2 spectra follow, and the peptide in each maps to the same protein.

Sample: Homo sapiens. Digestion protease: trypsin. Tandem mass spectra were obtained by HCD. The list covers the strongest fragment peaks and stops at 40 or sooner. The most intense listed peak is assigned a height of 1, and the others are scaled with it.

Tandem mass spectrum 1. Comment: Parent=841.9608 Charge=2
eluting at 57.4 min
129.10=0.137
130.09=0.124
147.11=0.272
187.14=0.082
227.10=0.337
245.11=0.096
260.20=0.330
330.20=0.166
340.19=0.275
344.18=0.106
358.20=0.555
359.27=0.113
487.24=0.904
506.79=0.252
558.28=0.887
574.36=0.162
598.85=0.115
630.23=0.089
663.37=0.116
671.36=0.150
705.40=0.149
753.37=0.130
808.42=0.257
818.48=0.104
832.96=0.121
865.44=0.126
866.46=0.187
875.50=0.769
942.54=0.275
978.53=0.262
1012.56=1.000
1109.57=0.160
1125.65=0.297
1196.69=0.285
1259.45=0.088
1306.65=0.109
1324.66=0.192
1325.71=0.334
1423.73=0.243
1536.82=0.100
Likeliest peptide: (ac)-TTIEAIHGLMSQVIK - almost certain
What each peak is: {"y1-H2O": 129.10, "y1-NH3": 130.09, "y1": 147.11, "b2-H2O": 227.10, "b2": 245.11, "y2": 260.20, "a3": 330.20, "b3-H2O": 340.19, "internal TIE": 344.18, "b3": 358.20, "y3": 359.27, "b4": 487.24, "y9++": 506.79, "b5": 558.28, "y5": 574.36, "y11++": 598.85, "y12++": 663.37, "b6": 671.36, "y6": 705.40, "b7": 808.42, "y7": 818.48, "parent-H2O++": 832.96, "b8": 865.44, "y8": 875.50, "b9": 978.53, "y9": 1012.56, "b10": 1109.57, "y10": 1125.65, "y11": 1196.69, "b12-H2O": 1306.65, "b12": 1324.66, "b13": 1423.73, "b14": 1536.82}

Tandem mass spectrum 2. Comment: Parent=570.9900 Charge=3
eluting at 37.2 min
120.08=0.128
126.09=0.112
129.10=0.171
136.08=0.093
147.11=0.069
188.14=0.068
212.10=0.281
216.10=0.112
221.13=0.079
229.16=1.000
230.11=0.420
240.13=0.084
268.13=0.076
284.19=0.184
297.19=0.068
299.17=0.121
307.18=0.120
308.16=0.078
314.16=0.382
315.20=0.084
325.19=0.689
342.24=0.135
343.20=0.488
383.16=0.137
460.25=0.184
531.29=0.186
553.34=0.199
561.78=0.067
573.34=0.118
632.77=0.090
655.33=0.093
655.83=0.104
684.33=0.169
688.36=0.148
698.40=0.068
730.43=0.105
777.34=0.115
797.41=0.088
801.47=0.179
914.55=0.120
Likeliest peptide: (ac)-KQQQEILAAKPWTK - highly likely; or K(ac)QQQEILAAKPWTK - less likely
Positional isomers that this scan does not fully resolve.
What each peak is under the best match: {"y1-H2O": 129.10, "y1": 147.11, "b2": 299.17, "y4": 531.29, "b5": 684.33, "y6": 730.43, "b6": 797.41, "y7": 801.47, "y8": 914.55}

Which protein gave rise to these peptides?
COP9 signalosome complex subunit 5 (COPS5, Q92905).

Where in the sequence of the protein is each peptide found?
KQQQEILAAKPWTK (34-47), TTIEAIHGLMSQVIK (310-324).

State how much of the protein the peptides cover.
The peptides cover 29 of the 334 residues, i.e. 9%.